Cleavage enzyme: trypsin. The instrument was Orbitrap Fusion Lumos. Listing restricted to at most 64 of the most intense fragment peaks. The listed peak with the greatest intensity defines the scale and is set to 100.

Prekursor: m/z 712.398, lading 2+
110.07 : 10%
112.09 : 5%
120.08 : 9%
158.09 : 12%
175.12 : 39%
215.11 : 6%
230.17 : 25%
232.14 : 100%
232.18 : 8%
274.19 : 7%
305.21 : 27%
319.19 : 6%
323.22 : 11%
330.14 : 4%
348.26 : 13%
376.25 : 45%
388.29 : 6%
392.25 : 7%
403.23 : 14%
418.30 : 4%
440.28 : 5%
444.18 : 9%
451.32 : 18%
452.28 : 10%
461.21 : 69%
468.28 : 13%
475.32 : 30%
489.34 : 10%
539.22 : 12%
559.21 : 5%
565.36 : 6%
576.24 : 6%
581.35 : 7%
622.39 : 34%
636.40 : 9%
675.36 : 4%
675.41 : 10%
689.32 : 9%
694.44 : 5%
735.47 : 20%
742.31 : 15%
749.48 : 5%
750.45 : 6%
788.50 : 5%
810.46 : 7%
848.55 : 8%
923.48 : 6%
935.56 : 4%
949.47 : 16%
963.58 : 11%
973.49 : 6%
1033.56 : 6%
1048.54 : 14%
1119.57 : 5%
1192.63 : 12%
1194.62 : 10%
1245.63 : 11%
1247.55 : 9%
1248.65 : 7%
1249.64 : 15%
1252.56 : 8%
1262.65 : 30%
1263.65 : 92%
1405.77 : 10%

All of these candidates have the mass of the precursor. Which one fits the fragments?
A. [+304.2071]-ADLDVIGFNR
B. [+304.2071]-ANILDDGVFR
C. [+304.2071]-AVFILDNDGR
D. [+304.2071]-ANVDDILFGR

Candidate C.

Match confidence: 99%
Fragment matches: 112.09 is imm. R-NH3; 120.08 is imm. F; 158.09 is y1-NH3; 175.12 is y1; 215.11 is y2-NH3; 232.14 is y2; 305.21 is cleaved tag; 330.14 is y3-NH3; 348.26 is a1; 376.25 is b1; 444.18 is y4-NH3; 461.21 is y4; 475.32 is b2; 559.21 is y5-NH3; 576.24 is y5; 622.39 is b3; 689.32 is y6; 735.47 is b4; 848.55 is b5; 949.47 is y8; 963.58 is b6; 1048.54 is y9